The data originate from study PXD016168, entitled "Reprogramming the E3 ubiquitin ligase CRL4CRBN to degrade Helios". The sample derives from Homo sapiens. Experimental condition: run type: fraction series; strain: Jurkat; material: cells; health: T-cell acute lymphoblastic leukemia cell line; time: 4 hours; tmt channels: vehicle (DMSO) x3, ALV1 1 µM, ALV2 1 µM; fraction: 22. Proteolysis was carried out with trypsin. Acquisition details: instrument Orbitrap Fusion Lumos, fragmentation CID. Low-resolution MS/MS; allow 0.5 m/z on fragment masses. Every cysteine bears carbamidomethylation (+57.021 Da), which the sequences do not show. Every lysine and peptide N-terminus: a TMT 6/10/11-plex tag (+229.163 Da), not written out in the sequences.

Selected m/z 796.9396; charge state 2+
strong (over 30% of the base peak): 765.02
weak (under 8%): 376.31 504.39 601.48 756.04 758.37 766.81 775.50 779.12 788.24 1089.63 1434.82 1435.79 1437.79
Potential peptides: {"SGPGTEM(+15.99)ALGAK": "85%"}
Modified residues: oxidation on M7 | Chemical formula: C62[13C]8H119N15[15N]2O22S | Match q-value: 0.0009 | Protein: Signal-regulatory protein gamma (SIRPG, Q9P1W8) | Position in protein: 134-145
Annotated peaks: parent-18(2+) 788.24, y3 504.39, b6 758.37, y1 376.31, b9 1089.63